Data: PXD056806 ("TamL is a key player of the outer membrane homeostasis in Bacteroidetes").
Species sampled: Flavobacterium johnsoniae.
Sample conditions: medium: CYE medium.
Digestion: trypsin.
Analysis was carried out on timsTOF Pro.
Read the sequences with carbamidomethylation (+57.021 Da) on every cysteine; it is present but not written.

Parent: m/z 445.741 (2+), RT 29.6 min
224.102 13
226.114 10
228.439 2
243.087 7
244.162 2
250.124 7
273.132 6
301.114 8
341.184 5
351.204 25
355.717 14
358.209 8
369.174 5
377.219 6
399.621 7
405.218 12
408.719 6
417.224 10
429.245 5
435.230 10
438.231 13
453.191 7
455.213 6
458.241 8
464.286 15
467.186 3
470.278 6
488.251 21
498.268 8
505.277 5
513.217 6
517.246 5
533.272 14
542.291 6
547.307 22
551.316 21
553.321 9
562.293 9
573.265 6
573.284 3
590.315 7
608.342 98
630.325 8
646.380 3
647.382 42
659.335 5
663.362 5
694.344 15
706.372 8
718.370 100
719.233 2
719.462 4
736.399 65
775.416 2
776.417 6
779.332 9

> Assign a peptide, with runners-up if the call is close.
{"GPQGSLFGK": "99%"}

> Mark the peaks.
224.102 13 ?
226.114 10 ?
228.439 2 ?
243.087 7 ?
244.162 2 ?
250.124 7 ?
273.132 6 ?
301.114 8 ?
341.184 5 ?
351.204 25 y3
355.717 14 ?
358.209 8 ?
369.174 5 ?
377.219 6 ?
399.621 7 ?
405.218 12 ?
408.719 6 y8-NH3++
417.224 10 y8++
429.245 5 ?
435.230 10 ?
438.231 13 ?
453.191 7 ?
455.213 6 ?
458.241 8 ?
464.286 15 y4
467.186 3 ?
470.278 6 ?
488.251 21 ?
498.268 8 ?
505.277 5 ?
513.217 6 ?
517.246 5 ?
533.272 14 ?
542.291 6 ?
547.307 22 ?
551.316 21 y5
553.321 9 ?
562.293 9 ?
573.265 6 ?
573.284 3 ?
590.315 7 ?
608.342 98 y6
630.325 8 int(PQGSLF)
646.380 3 ?
647.382 42 ?
659.335 5 ?
663.362 5 ?
694.344 15 ?
706.372 8 ?
718.370 100 ?
719.233 2 ?
719.462 4 ?
736.399 65 y7
775.416 2 ?
776.417 6 ?
779.332 9 ?

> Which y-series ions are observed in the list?
y3, y4, y5, y6, y7 and y8.

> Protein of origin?
Iron complex outermembrane recepter protein (SAMN05444388_113106, A0A1M5UDH3), residues 212 to 220 (other genes whose proteins hold it: 1).

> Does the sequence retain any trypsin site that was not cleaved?
Missed cleavages: none.

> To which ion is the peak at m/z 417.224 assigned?
m/z: 417.224 | Ion: y8++ | Description: the last 8 residues (PQGSLFGK), charge 2+